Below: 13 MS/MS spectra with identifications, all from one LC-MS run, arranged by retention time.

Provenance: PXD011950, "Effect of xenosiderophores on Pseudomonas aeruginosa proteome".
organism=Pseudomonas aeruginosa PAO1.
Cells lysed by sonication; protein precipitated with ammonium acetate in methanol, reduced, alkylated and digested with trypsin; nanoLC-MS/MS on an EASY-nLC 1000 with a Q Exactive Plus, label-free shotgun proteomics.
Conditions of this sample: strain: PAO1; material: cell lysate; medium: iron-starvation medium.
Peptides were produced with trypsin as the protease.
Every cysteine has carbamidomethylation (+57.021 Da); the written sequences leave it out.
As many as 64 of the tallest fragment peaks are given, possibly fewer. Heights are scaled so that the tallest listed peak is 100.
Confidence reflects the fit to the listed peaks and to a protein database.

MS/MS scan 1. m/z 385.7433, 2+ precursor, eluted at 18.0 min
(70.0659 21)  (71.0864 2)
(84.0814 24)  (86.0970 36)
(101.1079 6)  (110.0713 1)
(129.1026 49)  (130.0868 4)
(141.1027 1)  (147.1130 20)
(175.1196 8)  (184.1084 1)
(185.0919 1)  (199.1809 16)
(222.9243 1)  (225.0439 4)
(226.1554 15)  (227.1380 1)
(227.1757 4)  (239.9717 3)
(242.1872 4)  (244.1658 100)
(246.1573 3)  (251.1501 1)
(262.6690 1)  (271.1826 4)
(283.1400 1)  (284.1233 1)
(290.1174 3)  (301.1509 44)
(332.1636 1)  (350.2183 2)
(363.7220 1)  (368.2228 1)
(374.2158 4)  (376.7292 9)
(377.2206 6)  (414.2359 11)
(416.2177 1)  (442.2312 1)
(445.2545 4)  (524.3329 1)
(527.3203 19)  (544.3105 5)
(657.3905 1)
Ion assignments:
147.1130	y1
244.1658	y2
416.2177	y4
544.3105	y5
657.3905	y6
227.1757	b2
527.3203	b5
129.1026	y1-18
130.0868	y1-17
226.1554	y2-18
227.1380	y2-17
199.1809	a2
242.1872	int(LK)
301.1509	int(KGD)
414.2359	int(LKGD)
70.0659	imm(P)
84.0814	imm(K-17)
86.0970	imm(L/I)
101.1079	imm(K)
Plausible peptides: {"ILKGDPK": "99%"}
Observed mass: 769.472 Da

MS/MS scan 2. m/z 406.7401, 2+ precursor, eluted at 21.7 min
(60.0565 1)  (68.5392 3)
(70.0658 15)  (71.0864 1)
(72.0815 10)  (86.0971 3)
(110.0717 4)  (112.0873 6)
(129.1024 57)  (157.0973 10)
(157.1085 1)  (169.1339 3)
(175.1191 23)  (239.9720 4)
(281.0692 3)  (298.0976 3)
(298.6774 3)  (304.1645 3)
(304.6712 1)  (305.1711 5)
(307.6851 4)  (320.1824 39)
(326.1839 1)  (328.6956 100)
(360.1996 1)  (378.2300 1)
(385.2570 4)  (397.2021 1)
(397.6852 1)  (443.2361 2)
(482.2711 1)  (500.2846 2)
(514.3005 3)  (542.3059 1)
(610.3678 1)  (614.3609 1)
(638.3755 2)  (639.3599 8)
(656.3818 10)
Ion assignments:
175.1191	y1
304.1645	y2
656.3818	y5
328.6956	y5^2
378.2300	y6^2
157.0973	b2
157.1085	y1-18
443.2361	y3-17
542.3059	y4-17
638.3755	y5-18
639.3599	y5-17
320.1824	y5-17^2
129.1024	a2
482.2711	int(PVRE)
70.0658	imm(P)
72.0815	imm(V)
112.0873	imm(R-17)
Plausible peptides: {"GVPVRER": "90%"}
Observed mass: 811.466 Da

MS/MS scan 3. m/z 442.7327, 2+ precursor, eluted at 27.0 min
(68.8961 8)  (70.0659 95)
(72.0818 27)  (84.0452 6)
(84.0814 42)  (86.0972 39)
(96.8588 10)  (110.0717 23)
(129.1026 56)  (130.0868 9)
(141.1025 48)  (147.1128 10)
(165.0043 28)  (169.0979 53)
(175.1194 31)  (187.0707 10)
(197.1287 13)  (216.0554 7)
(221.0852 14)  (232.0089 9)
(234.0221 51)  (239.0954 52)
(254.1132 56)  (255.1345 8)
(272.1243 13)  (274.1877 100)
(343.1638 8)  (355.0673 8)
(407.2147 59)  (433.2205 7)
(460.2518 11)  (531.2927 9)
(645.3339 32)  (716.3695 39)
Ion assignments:
175.1194	y1
274.1877	y2
460.2518	y4
531.2927	y5
645.3339	y6
716.3695	y7
407.2147	y8^2
169.0979	b2
141.1025	a2
187.0707	int(AD)
70.0659	imm(P)
72.0818	imm(V)
Plausible peptides: {"APANAADVR": "99%"}
Observed mass: 883.451 Da

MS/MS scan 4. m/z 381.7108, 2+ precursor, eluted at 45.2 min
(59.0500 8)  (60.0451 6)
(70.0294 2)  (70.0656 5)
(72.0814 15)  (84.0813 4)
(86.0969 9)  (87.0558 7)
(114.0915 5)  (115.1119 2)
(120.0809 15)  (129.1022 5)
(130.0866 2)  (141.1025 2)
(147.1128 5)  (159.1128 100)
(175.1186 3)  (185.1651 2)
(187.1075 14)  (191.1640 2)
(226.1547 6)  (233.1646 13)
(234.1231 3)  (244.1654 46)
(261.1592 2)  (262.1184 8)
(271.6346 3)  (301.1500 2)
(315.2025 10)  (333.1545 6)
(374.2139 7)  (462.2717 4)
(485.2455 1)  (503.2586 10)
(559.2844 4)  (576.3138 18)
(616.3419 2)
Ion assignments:
147.1128	y1
244.1654	y2
315.2025	y3
462.2717	y4
576.3138	y5
187.1075	b2
301.1500	b3
129.1022	y1-18
130.0866	y1-17
226.1547	y2-18
559.2844	y5-17
60.0451	a1
159.1128	a2
234.1231	int(NF-28)
262.1184	int(NF)
333.1545	int(NFA)
70.0656	imm(P)
72.0814	imm(V)
84.0813	imm(K-17)
87.0558	imm(N)
120.0809	imm(F)
Plausible peptides: {"SVNFAPK": "99%"}
Observed mass: 761.407 Da

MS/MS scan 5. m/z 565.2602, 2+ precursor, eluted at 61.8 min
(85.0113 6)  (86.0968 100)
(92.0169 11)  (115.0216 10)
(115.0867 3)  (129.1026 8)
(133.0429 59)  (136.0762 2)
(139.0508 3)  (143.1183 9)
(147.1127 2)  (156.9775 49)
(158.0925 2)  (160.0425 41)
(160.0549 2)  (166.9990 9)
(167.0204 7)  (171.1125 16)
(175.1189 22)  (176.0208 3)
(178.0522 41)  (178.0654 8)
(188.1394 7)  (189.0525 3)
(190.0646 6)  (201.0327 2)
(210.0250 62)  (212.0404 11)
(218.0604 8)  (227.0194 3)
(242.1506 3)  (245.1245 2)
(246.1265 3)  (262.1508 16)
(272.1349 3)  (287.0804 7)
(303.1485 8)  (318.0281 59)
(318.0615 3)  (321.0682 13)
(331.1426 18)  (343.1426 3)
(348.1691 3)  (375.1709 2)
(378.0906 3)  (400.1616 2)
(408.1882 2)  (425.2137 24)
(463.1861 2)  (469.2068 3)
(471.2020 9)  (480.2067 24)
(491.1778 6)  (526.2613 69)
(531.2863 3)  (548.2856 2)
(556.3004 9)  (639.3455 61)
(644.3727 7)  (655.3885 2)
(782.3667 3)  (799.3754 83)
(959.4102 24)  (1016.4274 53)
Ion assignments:
175.1189	y1
262.1508	y2
425.2137	y3
526.2613	y4
639.3455	y5
799.3754	y6
959.4102	y7
480.2067	y7^2
1016.4274	y8
171.1125	b2
331.1426	b3
491.1778	b4
158.0925	y1-17
245.1245	y2-17
408.1882	y3-17
471.2020	y7-18^2
143.1183	a2
303.1485	a3
190.0646	int(GC-28)
218.0604	int(GC)
321.0682	int(CC)
375.1709	int(CLT)
378.0906	int(GCC)
86.0968	imm(L/I)
133.0429	imm(C(cam))
136.0762	imm(Y)
Plausible peptides: {"LGCCLTYSR": "99%"}
Observed mass: 1128.506 Da

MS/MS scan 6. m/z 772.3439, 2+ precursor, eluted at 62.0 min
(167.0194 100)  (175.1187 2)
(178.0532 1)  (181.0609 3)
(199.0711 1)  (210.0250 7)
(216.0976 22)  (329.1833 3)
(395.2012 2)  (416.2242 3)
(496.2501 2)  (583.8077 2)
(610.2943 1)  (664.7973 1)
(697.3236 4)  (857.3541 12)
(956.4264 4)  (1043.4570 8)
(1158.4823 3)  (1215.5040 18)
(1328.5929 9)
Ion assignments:
175.1187	y1
395.2012	y3
496.2501	y4
610.2943	y5
697.3236	y6
857.3541	y7
956.4264	y8
1043.4570	y9
1158.4823	y10
1215.5040	y11
1328.5929	y12
664.7973	y12^2
216.0976	b2
329.1833	b3
199.0711	b2-17
Plausible peptides: {"SQLGDSVCSNTGYR": "99%"}
Observed mass: 1542.673 Da

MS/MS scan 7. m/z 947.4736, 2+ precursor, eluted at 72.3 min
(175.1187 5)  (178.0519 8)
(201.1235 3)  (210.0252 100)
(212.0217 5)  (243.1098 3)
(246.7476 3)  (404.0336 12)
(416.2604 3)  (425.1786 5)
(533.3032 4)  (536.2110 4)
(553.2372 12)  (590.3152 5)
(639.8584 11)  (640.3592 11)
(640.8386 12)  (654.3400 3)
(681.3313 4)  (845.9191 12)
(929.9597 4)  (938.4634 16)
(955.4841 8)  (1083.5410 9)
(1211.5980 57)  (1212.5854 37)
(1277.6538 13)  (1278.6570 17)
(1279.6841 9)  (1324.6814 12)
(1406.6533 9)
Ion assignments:
175.1187	y1
533.3032	y5
955.4841	y9
1083.5410	y10
1211.5980	y12
1324.6814	y13
425.1786	b4-17
553.2372	b5-17
938.4634	prec-18^2
Plausible peptides: {"QANQQIGAQTSAYSGLTR": "90%"}
Observed mass: 1892.933 Da

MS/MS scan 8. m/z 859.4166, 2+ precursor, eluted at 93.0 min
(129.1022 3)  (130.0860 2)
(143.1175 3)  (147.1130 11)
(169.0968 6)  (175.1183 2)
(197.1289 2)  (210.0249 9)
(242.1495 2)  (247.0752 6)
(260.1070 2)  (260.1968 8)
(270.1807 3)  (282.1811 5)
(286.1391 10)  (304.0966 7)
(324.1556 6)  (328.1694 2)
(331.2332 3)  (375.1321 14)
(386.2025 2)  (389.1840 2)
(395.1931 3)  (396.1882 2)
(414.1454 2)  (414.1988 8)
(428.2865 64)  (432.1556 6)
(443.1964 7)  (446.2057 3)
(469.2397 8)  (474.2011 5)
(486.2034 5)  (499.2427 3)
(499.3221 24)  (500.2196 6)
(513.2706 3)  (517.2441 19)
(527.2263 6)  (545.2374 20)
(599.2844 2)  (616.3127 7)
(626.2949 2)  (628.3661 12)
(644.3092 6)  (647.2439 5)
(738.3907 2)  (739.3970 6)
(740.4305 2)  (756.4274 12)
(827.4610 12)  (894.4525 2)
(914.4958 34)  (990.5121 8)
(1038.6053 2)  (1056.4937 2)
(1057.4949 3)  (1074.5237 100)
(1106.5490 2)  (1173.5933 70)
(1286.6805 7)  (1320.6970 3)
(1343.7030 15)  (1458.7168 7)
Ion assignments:
147.1130	y1
260.1968	y2
331.2332	y3
428.2865	y4
499.3221	y5
628.3661	y6
756.4274	y7
827.4610	y8
914.4958	y9
1074.5237	y10
1173.5933	y11
1286.6805	y12
1343.7030	y13
1458.7168	y14
260.1070	b3
375.1321	b4
432.1556	b5
545.2374	b6
644.3092	b7
129.1022	y1-18
130.0860	y1-17
739.3970	y7-17
1057.4949	y10-17
414.1454	b5-18
527.2263	b6-18
626.2949	b7-18
517.2441	a6
616.3127	a7
169.0968	int(AP)
247.0752	int(MD)
270.1807	int(GLV)
282.1811	int(PAL)
286.1391	int(DGL)
304.0966	int(GMD)
Plausible peptides: {"AGMDGLVCSAQEAPALK": "99%"}
Observed mass: 1716.819 Da

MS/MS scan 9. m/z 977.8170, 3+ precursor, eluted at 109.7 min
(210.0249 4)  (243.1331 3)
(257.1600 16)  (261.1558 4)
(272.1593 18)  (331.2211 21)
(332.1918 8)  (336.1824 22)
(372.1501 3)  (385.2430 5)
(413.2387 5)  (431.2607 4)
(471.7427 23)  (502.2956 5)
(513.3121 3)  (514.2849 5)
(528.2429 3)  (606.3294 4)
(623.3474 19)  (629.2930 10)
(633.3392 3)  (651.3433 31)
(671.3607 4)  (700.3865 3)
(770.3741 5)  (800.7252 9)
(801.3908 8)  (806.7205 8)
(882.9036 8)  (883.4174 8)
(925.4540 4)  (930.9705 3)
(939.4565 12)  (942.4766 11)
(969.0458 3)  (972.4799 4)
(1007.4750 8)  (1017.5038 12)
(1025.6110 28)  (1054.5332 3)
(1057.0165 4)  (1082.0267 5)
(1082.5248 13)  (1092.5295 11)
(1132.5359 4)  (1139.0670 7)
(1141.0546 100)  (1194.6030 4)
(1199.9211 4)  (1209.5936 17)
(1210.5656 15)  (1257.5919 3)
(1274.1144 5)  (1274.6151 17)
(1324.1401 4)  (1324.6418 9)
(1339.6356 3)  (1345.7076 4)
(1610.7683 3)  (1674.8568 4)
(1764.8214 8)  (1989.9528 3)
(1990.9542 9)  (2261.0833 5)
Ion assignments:
331.2211	y2
671.3607	y6
336.1824	y6^2
942.4766	y9
471.7427	y9^2
1257.5919	y12
629.2930	y12^2
1007.4750	y20^2
1057.0165	y21^2
1092.5295	y22^2
1141.0546	y23^2
1209.5936	y24^2
1274.1144	y25^2
272.1593	b3
385.2430	b4
514.2849	b5
651.3433	b6
1345.7076	b14
1674.8568	b17
1989.9528	b20
2261.0833	b23
925.4540	y9-17
1132.5359	y23-17^2
633.3392	b6-18
623.3474	a6
243.1331	int(LE)
Plausible peptides: {"SALLEHPAVGEAAVLTDEADAAEPGADRR": "90%"}
Observed mass: 2930.429 Da

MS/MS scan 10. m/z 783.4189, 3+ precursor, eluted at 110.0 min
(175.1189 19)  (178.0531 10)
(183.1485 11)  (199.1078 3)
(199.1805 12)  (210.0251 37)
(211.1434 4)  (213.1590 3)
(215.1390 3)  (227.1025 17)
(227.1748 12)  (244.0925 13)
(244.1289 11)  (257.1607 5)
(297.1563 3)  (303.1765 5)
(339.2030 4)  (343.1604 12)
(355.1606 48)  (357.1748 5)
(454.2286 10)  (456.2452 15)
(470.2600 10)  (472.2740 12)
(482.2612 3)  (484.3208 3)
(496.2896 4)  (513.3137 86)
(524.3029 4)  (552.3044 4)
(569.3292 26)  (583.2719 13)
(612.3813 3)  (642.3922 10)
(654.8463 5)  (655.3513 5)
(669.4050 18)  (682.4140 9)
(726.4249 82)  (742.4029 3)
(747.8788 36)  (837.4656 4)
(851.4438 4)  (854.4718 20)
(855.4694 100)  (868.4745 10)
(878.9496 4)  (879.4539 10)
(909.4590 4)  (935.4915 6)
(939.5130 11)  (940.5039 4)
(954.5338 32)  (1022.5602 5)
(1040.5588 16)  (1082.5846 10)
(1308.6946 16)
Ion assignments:
175.1189	y1
303.1765	y2
513.3137	y4
257.1607	y4^2
612.3813	y5
669.4050	y6
726.4249	y7
855.4694	y8
954.5338	y9
1082.5846	y10
1308.6946	y12
654.8463	y12^2
227.1748	b2
470.2600	b4
569.3292	b5
682.4140	b6
868.4745	b8
939.5130	b9
1040.5588	b10
496.2896	y4-17
552.3044	b5-17
851.4438	b8-17
199.1805	a2
183.1485	int(PI-28)
199.1078	int(TP)
211.1434	int(PI)
213.1590	int(VL)
227.1025	int(PE)
244.0925	int(DQ)
339.2030	int(PIQ)
343.1604	int(DQV)
355.1606	int(PEQ)
357.1748	int(IDQ)
454.2286	int(PEQV)
456.2452	int(IDQV)
583.2719	int(PEQVE)
655.3513	y12^2 iso1
Plausible peptides: {"LIDQVLGEATPEQVEGGVPIQR": "99%"}
Observed mass: 2347.235 Da

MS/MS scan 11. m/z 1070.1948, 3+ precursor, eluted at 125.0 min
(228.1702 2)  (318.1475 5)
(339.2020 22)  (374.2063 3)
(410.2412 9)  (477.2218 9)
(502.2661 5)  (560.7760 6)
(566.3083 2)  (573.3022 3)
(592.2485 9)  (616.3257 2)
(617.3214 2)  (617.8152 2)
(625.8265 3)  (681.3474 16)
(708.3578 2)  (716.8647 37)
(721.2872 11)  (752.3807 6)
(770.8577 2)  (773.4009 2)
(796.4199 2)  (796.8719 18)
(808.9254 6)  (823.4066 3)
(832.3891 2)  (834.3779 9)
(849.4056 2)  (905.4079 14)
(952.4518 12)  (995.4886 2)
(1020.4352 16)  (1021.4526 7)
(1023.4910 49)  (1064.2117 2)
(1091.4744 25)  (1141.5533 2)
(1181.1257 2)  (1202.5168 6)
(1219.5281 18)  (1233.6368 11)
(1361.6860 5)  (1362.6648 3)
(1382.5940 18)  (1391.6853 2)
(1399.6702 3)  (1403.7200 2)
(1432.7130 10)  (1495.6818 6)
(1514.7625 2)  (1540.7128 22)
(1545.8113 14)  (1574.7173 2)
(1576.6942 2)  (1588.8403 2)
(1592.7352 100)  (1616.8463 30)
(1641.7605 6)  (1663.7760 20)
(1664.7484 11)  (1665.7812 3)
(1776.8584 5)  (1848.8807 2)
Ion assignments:
477.2218	y4
592.2485	y5
721.2872	y6
834.3779	y7
905.4079	y8
1020.4352	y9
1091.4744	y10
1219.5281	y11
1382.5940	y12
1495.6818	y13
1592.7352	y14
796.8719	y14^2
1663.7760	y15
832.3891	y15^2
1776.8584	y16
566.3083	b5
752.3807	b7
823.4066	b8
952.4518	b9
1023.4910	b10
560.7760	b11^2
1233.6368	b12
617.3214	b12^2
1361.6860	b13
681.3474	b13^2
1432.7130	b14
716.8647	b14^2
1545.8113	b15
773.4009	b15^2
1616.8463	b16
808.9254	b16^2
1202.5168	y11-17
1574.7173	y14-18
708.3578	b14-17^2
1588.8403	a16
339.2020	int(PLQ)
374.2063	int(PLY)
410.2412	int(APLQ)
502.2661	int(PLYQ)
573.3022	int(PLYQA)
Plausible peptides: {"MALIHGEAEAPLQALAPLYQADALEDCAAR": "99%"}
Observed mass: 3207.563 Da

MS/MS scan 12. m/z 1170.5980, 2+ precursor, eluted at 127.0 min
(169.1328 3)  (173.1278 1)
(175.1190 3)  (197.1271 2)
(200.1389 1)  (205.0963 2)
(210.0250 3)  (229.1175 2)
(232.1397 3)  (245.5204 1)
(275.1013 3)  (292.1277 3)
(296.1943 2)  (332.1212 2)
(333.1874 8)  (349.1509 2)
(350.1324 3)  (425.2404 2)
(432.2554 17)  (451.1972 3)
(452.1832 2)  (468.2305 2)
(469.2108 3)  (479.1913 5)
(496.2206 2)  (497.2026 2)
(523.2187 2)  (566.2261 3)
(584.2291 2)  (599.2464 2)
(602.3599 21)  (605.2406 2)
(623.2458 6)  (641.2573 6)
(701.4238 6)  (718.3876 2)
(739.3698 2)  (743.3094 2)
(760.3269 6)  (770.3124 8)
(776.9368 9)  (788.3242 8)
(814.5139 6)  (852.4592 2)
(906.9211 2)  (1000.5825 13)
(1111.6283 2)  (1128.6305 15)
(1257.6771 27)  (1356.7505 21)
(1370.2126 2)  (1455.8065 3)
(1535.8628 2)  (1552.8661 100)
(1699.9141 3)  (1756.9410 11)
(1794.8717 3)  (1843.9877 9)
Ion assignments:
175.1190	y1
232.1397	y2
333.1874	y3
432.2554	y4
602.3599	y6
701.4238	y7
814.5139	y8
1000.5825	y10
1128.6305	y11
1257.6771	y12
1356.7505	y13
1455.8065	y14
1552.8661	y15
776.9368	y15^2
1699.9141	y16
1756.9410	y17
1843.9877	y18
350.1324	b3
497.2026	b4
584.2291	b5
641.2573	b6
788.3242	b7
275.1013	b2-18
332.1212	b3-18
479.1913	b4-18
566.2261	b5-18
623.2458	b6-18
770.3124	b7-18
469.2108	a4
760.3269	a7
169.1328	int(PV-28)
197.1271	int(PV)
205.0963	int(GF)
229.1175	int(VE)
292.1277	int(GFS)
296.1943	int(PVV)
349.1509	int(GFSG)
425.2404	int(PVVE)
Plausible peptides: {"EYGFSGFPVVEQGELVGIVTGR": "99%"}
Observed mass: 2339.181 Da

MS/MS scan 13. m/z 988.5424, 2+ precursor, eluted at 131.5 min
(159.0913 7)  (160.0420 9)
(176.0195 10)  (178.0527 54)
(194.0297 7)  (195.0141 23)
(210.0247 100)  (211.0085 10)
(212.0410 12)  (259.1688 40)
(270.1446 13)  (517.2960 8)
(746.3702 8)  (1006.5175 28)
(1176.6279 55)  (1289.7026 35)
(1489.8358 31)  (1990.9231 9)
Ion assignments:
517.2960	y4
746.3702	y6
1006.5175	y8
1176.6279	y10
1289.7026	y11
1489.8358	y13
270.1446	b3-18
Plausible peptides: {"TSVAQSLIGLFLNDQELK": "90%"}
Observed mass: 1975.070 Da